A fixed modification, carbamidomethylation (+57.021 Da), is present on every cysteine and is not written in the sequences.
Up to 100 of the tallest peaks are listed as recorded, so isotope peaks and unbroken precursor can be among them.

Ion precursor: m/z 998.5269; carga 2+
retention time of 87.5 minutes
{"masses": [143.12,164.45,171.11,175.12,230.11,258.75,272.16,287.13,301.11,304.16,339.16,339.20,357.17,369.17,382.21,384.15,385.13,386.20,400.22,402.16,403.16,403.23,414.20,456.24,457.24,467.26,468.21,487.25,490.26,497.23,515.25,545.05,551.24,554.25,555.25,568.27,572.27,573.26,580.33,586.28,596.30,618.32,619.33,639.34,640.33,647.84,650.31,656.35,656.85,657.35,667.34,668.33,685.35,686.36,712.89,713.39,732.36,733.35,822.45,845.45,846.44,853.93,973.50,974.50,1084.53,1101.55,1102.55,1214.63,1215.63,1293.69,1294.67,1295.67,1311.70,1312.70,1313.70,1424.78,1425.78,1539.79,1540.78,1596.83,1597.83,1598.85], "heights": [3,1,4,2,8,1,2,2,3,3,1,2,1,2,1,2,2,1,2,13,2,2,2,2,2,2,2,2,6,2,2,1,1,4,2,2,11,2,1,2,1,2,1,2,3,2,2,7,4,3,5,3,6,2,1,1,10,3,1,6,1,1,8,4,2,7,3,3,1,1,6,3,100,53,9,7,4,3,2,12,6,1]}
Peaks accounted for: 143.12 [a2+]; 171.11 [b2+]; 175.12 [y1+]; 230.11 [TQ internal]; 272.16 [b3+]; 287.13 [y2-NH3+]; 301.11 [QGD internal]; 304.16 [y2+]; 339.20 [PLQ internal]; 382.21 [b4-H2O+]; 400.22 [b4+]; 402.16 [TQGD internal]; 403.16 [TQGD internal isotope]; 403.23 [y3+]; 414.20 [QGDI internal]; 457.24 [b5+]; 467.26 [PLQQ internal]; 490.26 [y4+]; 554.25 [b6-H2O+]; 555.25 [b6-NH3+]; 572.27 [b6+]; 573.26 [b6+ isotope]; 618.32 [y5+]; 647.84 [y11-NH3++]; 656.35 [y11++]; 656.85 [y11++ isotope]; 667.34 [b7-H2O+]; 668.33 [b7-NH3+]; 685.35 [b7+]; 686.36 [b7+ isotope]; 712.89 [y12++]; 713.39 [y12++ isotope]; 732.36 [y6+]; 845.45 [y7+]; 853.93 [y15-H2O++]; 973.50 [y8+]; 1084.53 [y9-NH3+]; 1101.55 [y9+]; 1102.55 [y9+ isotope]; 1214.63 [y10+]; 1215.63 [y10+ isotope]; 1293.69 [y11-H2O+]; 1294.67 [y11-NH3+]; 1295.67 [y11-NH3+ isotope]; 1311.70 [y11+]; 1312.70 [y11+ isotope]; 1313.70 [y11+ 2nd isotope]; 1424.78 [y12+]; 1425.78 [y12+ isotope]; 1539.79 [y13+]; 1596.83 [y14+]; 1597.83 [y14+ isotope]
Top candidate: AVTQGDIPLQQINQSVER (very strong, 99%)
Modifications: none
Formula: C84H142N26O30
Monoisotopic mass: 1995.0385 Da
Precursor mass error: +0.4 ppm
Share of listed intensity explained: 87%
Bond coverage: 16 of 17
Protein match: beta-N-acetylhexosaminidase (BATR1942_19470, A0ABM5M3L6)
Protein positions: 371-388
Measured neutral mass: 1995.039 Da
Order not fixed by the main ion series: A1-V2

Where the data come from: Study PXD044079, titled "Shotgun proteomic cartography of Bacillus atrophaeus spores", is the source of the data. Sample from Bacillus atrophaeus ATCC 9372. Experimental condition: strain: ATCC 9372; material: spores; extract: SDS-PAGE single band, trypsin digest. Digestion enzyme: trypsin. Acquired on Q Exactive HF.